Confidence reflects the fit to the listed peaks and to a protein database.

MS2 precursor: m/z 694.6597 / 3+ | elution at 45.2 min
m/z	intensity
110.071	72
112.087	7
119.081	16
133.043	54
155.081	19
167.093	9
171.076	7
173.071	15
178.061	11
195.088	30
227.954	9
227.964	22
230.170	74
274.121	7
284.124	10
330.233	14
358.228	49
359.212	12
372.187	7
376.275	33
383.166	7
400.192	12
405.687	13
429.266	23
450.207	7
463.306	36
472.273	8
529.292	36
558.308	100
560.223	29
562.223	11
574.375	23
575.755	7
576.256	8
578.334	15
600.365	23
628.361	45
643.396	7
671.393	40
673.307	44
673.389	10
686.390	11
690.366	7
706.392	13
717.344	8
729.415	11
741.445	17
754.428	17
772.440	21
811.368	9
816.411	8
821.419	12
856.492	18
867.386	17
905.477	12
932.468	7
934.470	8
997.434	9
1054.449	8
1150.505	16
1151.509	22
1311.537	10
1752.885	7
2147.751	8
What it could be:
  (tmt)-QAEITC(cam)PGEGHLC(cam)AN(-nh3)GR (prob. 70%)
Marked peaks: 110.071 (Imm-H); 112.087 (Imm-R-NH3); 133.043 (Imm-C(cam)); 230.170 (intact tag); 284.124 (int(PGE)); 330.233 (a1); 358.228 (b1); 383.166 (y4-NH3); 400.192 (y4); 405.687 (y7++); 429.266 (b2); 558.308 (b3); 560.223 (y5); 575.755 (y11++); 576.256 (y11++ M+1); 643.396 (a4); 671.393 (b4); 673.307 (y6); 754.428 (b5-H2O); 772.440 (b5); 867.386 (y8); 932.468 (b6); 1150.505 (y11); 1151.509 (y11 M+1)

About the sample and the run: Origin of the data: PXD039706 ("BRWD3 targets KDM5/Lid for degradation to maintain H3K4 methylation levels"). Source organism: Drosophila melanogaster. Sample details: material: embryos; time: 18-24 h after egg laying; extract: anti-HA immunoprecipitation; mixed conditions: BRWD3-HA IP and Oregon-R control IP, 3 replicates each. Protease used: trypsin. Fragment spectra were generated by HCD and measured on Orbitrap Fusion.